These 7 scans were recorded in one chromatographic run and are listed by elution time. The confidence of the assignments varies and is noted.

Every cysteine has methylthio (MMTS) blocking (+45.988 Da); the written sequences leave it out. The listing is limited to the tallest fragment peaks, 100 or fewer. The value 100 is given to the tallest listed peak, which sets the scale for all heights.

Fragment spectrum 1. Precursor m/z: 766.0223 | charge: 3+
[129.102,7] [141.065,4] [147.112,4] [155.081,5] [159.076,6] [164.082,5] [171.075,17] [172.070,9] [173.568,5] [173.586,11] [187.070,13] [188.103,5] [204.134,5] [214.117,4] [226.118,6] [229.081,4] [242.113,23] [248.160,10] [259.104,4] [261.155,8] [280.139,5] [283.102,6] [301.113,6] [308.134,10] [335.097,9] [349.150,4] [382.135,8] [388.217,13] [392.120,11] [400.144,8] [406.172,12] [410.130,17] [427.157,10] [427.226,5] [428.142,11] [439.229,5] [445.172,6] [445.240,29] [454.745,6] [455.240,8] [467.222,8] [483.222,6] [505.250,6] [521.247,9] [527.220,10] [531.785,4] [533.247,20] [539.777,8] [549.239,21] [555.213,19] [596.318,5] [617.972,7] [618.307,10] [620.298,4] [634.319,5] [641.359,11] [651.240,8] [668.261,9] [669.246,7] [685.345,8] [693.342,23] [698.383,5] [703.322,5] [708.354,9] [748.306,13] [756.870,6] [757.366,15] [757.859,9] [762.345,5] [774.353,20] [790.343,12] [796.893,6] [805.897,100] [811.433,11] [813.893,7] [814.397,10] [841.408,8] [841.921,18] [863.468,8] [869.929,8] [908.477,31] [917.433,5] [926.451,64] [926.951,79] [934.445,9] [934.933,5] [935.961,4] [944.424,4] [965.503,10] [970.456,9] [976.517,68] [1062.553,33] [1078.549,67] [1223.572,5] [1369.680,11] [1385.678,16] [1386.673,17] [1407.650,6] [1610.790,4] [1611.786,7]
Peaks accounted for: y_1 at 147.112, y_2 at 204.134, y_4 at 388.217, y_5 at 445.240, y_7 at 641.359, y_8 at 698.383, y_9 at 811.433, y_10 at 908.477, y_10++ at 454.745, y_11 at 965.503, y_12 at 1078.549, y_12++ at 539.777, y_15 at 1385.678, y_15++ at 693.342, y_17++ at 757.366, y_18 at 1610.790, y_18++ at 805.897, y_19++ at 841.408, y_20++ at 869.929, y_21++ at 926.451, b_2 at 187.070, b_3 at 301.113, b_5 at 445.172, y_1-H2O at 129.102, y_5-H2O at 427.226, y_5-H2O++ at 214.117, y_18-H2O++ at 796.893, y_21-H2O++ at 917.433, b_3-H2O at 283.102, b_5-H2O at 427.157, b_5-NH3 at 428.142, b_8-H2O at 668.261, b_8-NH3 at 669.246, a_2 at 159.076, int PG at 155.081, int P(+15.99)G at 171.075, int NG at 172.070, int GAP at 226.118, int P(+15.99)GA at 242.113, int NGS at 259.104, int P(+15.99)GH at 308.134, int P(+15.99)GAPGA at 467.222, int PGAP(+15.99)GH at 533.247, y_21++ M+1 at 926.951, y_15 M+1 at 1386.673, y_18 M+1 at 1611.786
Rank 1: GENGSP(+15.99)GAPGAP(+15.99)GHP(+15.99)GPP(+15.99)GPVGPSGK
Assignment confidence: 75%
Other possibilities: anything else (prob. 25%)

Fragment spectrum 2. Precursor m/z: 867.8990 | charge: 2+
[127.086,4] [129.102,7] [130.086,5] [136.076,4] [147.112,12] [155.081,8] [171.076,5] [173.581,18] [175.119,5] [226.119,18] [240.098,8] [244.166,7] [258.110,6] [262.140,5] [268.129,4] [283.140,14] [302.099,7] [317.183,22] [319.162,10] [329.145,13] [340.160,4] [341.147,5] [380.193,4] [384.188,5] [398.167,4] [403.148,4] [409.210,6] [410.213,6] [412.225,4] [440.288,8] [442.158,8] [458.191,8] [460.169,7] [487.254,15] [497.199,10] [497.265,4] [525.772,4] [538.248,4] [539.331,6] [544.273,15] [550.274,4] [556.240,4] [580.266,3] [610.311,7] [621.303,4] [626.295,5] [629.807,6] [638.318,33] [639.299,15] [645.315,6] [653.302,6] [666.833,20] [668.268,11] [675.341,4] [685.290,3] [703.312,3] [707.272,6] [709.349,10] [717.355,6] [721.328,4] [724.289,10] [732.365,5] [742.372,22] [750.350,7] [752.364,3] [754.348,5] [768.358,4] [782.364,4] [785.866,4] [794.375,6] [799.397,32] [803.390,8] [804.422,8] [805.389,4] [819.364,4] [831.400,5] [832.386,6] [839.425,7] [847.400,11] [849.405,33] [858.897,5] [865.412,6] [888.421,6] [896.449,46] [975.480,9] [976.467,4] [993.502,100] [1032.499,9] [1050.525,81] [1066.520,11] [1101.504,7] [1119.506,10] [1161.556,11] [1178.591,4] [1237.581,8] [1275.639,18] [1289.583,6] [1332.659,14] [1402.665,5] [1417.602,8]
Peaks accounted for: y_1 at 147.112, y_2 at 262.140, y_3 at 319.162, y_5 at 487.254, y_6 at 544.273, y_7 at 645.315, y_8 at 742.372, y_9 at 799.397, y_10 at 896.449, y_11 at 993.502, y_12 at 1050.525, y_12++ at 525.772, y_13 at 1178.591, y_14 at 1275.639, y_14++ at 638.318, y_15 at 1332.659, y_15++ at 666.833, y_16++ at 717.355, b_3 at 302.099, b_4 at 403.148, b_5 at 460.169, y_1-H2O at 129.102, y_1-NH3 at 130.086, y_9-NH3 at 782.364, y_11-NH3 at 976.467, y_13-NH3 at 1161.556, y_14-NH3++ at 629.807, b_5-H2O at 442.158, b_8-H2O at 724.289, p-H2O++ at 858.897, int GP-CO at 127.086, int GP at 155.081, int PQ at 226.119, int GPQ at 283.140, int GPQG at 340.160, int PAGD at 341.147, int PQGP at 380.193, int TGPQ at 384.188
Rank 1: N(+0.98)GETGPQGPPGPTGPAGDK
Assignment confidence: 98%
Precursor mass error: -1.3 ppm
Explained intensity: 57%
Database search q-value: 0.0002
From protein: Collagen alpha-1(III) chain (Col3a1, P08121)

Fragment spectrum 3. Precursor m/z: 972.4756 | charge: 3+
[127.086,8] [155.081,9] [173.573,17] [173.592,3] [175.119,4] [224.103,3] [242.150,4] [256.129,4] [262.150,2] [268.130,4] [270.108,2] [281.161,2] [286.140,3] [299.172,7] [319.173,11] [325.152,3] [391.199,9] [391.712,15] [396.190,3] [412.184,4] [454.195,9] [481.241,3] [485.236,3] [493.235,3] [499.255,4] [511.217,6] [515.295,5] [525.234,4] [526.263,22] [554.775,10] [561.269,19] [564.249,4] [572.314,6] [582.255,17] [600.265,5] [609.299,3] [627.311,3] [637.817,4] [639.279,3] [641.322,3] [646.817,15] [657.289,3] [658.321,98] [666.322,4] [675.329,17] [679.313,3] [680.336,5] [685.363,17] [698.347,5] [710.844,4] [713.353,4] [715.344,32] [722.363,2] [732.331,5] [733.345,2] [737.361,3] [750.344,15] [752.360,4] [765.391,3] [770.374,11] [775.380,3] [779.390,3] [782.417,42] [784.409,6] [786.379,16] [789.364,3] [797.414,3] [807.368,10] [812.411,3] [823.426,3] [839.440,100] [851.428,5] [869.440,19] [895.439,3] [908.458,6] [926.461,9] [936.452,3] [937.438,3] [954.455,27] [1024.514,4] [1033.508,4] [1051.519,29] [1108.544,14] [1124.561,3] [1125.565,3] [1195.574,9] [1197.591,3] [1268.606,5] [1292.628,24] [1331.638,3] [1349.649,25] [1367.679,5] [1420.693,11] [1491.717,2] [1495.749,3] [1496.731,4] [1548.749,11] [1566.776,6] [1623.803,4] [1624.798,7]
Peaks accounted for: none made
Rank 1: unassigned

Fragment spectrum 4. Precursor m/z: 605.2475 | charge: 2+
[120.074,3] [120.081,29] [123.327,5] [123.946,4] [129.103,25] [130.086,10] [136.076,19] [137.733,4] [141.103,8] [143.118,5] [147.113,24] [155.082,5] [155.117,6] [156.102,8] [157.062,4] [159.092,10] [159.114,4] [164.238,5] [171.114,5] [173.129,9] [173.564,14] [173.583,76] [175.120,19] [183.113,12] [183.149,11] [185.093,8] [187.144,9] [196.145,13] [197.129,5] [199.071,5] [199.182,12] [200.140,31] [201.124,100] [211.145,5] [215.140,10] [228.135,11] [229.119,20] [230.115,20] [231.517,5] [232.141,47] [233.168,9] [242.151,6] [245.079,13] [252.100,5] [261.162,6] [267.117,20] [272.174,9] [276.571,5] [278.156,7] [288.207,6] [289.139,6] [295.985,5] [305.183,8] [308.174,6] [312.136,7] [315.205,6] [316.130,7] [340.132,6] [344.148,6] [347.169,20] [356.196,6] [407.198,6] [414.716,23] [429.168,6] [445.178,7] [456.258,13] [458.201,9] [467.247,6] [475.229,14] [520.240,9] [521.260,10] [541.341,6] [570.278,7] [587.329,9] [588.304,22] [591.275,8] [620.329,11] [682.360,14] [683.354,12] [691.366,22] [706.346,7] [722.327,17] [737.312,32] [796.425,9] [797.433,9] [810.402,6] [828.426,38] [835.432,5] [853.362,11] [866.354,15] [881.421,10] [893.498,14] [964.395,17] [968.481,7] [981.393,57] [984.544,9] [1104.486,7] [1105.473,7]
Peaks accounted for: y_1 at 175.120, y_2 at 232.141, y_3 at 347.169, y_4 at 475.229, y_6 at 737.312, y_7 at 866.354, y_8 at 981.393, b_2 at 229.119, b_3 at 344.148, y_4-NH3 at 458.201, a_2 at 201.124
Rank 1: DIDECLQN(+0.98)GR
Assignment confidence: 99%
Precursor mass error: +0.2 ppm
Explained intensity: 27%
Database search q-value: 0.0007
From protein: Fibrillin-1 (Fbn1, Q61554)

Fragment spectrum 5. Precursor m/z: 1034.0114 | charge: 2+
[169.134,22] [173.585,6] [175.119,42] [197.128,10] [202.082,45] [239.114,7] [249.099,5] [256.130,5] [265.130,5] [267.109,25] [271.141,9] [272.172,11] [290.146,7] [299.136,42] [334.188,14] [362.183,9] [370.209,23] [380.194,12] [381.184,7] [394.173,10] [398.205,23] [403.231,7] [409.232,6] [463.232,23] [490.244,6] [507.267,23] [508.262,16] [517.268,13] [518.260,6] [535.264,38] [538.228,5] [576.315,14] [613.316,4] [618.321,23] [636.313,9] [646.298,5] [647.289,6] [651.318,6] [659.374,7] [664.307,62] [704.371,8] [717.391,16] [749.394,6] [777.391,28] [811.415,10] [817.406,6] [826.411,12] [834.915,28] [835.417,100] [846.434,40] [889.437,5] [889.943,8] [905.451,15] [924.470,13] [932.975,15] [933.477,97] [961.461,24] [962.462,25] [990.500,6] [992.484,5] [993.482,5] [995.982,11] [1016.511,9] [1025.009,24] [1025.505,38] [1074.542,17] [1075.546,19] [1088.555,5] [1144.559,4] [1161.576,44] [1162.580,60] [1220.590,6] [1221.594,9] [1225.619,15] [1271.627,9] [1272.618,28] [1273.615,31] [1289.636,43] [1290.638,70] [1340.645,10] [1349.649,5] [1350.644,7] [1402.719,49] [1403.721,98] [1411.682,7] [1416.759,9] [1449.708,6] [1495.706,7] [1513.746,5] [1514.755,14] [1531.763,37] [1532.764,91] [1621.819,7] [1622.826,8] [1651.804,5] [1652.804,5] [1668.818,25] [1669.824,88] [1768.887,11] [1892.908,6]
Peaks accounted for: y_1 at 175.119, y_2 at 290.146, y_3 at 403.231, y_5 at 618.321, y_6 at 717.391, y_7 at 846.434, y_8 at 961.461, y_9 at 1074.542, y_10 at 1161.576, y_11 at 1289.636, y_12 at 1402.719, y_13 at 1531.763, y_14 at 1668.818, y_14++ at 834.915, y_16++ at 932.975, b_2 at 202.082, b_3 at 299.136, b_4 at 398.205, b_5 at 535.264, b_6 at 664.307, b_7 at 777.391, b_8 at 905.451, b_9 at 992.484, b_11 at 1220.590, y_10-NH3 at 1144.559, y_11-H2O at 1271.627, y_11-NH3 at 1272.618, y_11-H2O++ at 636.313, y_13-H2O at 1513.746, y_14-NH3 at 1651.804, y_16-NH3++ at 924.470, b_4-H2O at 380.194, b_6-H2O at 646.298, a_3 at 271.141, a_4 at 370.209, a_5 at 507.267, a_7 at 749.394, p-NH3++ at 1025.009, int PV-CO at 169.134, int PV at 197.128, int HE-CO at 239.114, int HE-H2O at 249.099, int HE at 267.109, int PVH at 334.188, int PVHE at 463.232, int PVHEI at 576.315, int PVHEIQ at 704.371, y_14++ M+1 at 835.417, y_16++ M+1 at 933.477, y_8 M+1 at 962.462, b_9 M+1 at 993.482, p-NH3++ M+1 at 1025.505, y_9 M+1 at 1075.546, y_10 M+1 at 1162.580, b_11 M+1 at 1221.594, y_11-NH3 M+1 at 1273.615, y_11 M+1 at 1290.638, y_12 M+1 at 1403.721, y_13-H2O M+1 at 1514.755, y_13 M+1 at 1532.764, y_14-NH3 M+1 at 1652.804, y_14 M+1 at 1669.824
Rank 1: SNPVHEIQSLDEVTNLDR selected as M+1
Assignment confidence: 90%
Explained intensity: 85%
From protein: Endoplasmic reticulum resident protein 44 (Erp44, Q9D1Q6)

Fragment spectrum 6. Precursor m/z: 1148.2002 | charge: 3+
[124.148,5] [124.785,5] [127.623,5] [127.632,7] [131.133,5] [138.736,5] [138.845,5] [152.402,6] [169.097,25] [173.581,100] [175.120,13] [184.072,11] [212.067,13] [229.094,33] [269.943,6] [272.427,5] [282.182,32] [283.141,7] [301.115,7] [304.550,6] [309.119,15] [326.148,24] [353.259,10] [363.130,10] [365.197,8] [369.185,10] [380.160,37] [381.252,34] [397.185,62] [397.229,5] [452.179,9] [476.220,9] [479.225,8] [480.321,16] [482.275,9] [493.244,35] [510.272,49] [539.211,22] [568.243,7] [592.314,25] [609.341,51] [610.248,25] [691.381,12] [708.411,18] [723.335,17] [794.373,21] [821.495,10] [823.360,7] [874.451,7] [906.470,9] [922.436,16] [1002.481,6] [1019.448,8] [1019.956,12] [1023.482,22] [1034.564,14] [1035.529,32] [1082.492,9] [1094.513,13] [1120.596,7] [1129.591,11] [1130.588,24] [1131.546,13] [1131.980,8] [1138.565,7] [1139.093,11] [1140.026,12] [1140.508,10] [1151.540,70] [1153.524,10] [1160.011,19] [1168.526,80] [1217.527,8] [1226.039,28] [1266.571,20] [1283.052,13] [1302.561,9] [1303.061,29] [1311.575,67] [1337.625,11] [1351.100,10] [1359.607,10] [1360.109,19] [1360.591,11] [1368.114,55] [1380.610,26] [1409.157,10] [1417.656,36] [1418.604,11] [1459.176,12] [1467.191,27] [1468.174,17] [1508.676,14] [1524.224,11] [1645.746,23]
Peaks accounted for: y_1 at 175.120, y_3 at 452.179, y_4 at 539.211, y_5 at 610.248, y_6 at 723.335, y_7 at 794.373, y_8 at 922.436, y_9 at 1023.482, y_10 at 1094.513, y_11 at 1151.540, y_12 at 1266.571, y_13 at 1380.610, y_14 at 1508.676, y_15 at 1645.746, y_15++ at 823.360, y_18++ at 1019.448, y_20++ at 1140.026, y_21++ at 1168.526, y_22++ at 1226.039, y_23++ at 1283.052, y_24++ at 1311.575, y_25++ at 1368.114, y_26++ at 1417.656, y_27++ at 1467.191, b_2 at 229.094, b_3 at 326.148, b_4 at 397.185, b_5 at 510.272, b_6 at 609.341, b_7 at 708.411, b_8 at 821.495, y_21-NH3++ at 1160.011, y_22-NH3++ at 1217.527, y_24-H2O++ at 1302.561, y_24-NH3++ at 1303.061, y_25-NH3++ at 1359.607, b_2-NH3 at 212.067, b_3-NH3 at 309.119, b_4-NH3 at 380.160, b_5-NH3 at 493.244, b_6-NH3 at 592.314, b_7-NH3 at 691.381, a_5 at 482.275, int PA at 169.097, int PAI at 282.182, int NPA at 283.141, int N(+0.98)GQ at 301.115, int PAIV at 381.252, int PAIVV at 480.321, y_18++ M+1 at 1019.956, y_25-NH3++ M+1 at 1360.109
Rank 1: NNPAIVVIGNN(+0.98)GQINYDHQNDGATQALASCQR
Assignment confidence: 95%
Precursor mass error: -0.1 ppm
Explained intensity: 71%
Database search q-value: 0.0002
From protein: Protein ERGIC-53 (Lman1, Q9D0F3)

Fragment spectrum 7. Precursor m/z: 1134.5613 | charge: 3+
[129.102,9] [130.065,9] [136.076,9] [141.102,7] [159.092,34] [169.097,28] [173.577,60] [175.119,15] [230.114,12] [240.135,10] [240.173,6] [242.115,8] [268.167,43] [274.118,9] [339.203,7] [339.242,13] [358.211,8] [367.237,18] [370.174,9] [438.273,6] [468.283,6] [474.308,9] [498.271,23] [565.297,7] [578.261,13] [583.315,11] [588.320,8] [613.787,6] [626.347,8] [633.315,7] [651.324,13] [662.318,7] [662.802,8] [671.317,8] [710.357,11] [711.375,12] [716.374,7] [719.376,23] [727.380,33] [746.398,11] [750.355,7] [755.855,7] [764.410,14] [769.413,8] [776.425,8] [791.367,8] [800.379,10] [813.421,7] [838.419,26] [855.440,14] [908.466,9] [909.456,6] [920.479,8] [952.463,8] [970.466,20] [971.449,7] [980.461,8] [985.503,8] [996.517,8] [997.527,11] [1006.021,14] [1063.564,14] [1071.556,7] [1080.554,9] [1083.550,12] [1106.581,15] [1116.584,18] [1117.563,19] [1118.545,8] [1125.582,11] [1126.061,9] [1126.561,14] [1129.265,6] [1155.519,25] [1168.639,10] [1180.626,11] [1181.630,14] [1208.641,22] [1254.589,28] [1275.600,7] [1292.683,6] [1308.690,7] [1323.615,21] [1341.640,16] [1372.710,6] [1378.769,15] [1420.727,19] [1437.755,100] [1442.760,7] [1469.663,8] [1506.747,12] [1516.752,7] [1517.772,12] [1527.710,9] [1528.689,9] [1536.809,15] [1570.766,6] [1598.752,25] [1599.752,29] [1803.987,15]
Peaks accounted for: y_2 at 230.114, y_3 at 358.211, y_7 at 727.380, y_8 at 855.440, y_9 at 970.466, y_10 at 1083.550, y_14 at 1437.755, y_14++ at 719.376, y_15 at 1536.809, y_18 at 1803.987, b_6 at 651.324, b_7 at 764.410, b_11 at 1155.519, b_11++ at 578.261, b_12 at 1254.589, b_13 at 1341.640, b_13++ at 671.317, b_14 at 1527.710, b_15 at 1598.752, y_7-NH3 at 710.357, y_8-NH3 at 838.419, y_9-H2O at 952.463, y_13-NH3++ at 662.318, y_14-NH3 at 1420.727, b_6-H2O at 633.315, b_7-H2O at 746.398, b_13-H2O at 1323.615, b_13-NH3++ at 662.802, b_15-NH3++ at 791.367, int APA at 240.135, int PGS at 242.115, int PAV at 268.167, int PAVV at 367.237, int QPSG at 370.174, int PGSLI at 468.283, int PSGQK at 498.271, int PGSLID at 583.315, imm(W) at 159.092, b_15 M+1 at 1599.752
Rank 1: INNAHTIGCNAVSWAPAVVPGSLIDQPSGQKPN
Assignment confidence: 90%
Precursor mass error: -1.0 ppm
Explained intensity: 52%
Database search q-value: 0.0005
From protein: Protein SEC13 homolog (Sec13, Q9D1M0)

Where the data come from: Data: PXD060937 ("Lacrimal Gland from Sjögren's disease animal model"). The sample analysed here came from Mus musculus. The study compares the lacrimal gland proteome of a mouse model of Sjögren's disease and aqueous-deficient dry eye with wild-type control mice. Lacrimal glands from 38-week-old male NOD-derived NOR/LtJ mice and age- and sex-matched BALB/c controls were analysed by label-free quantitative proteomics. Lacrimal glands lysed in 8 M urea buffer, sonicated; 200 µg protein digested with trypsin/Lys-C on S-Trap; nanoLC (C18, 120 min gradient) on Orbitrap Fusion, DDA top-20 HCD, label-free quantitation. Experimental condition: material: lacrimal gland; strain: NOR/LtJ (NOD-derived); health: Sjögren's disease model (dry eye); time: 38 weeks of age; extract: urea lysate, S-Trap tryptic digest. Enzymatic digestion was performed using trypsin. Tandem mass spectra were obtained on Orbitrap Fusion ETD by means of HCD fragmentation.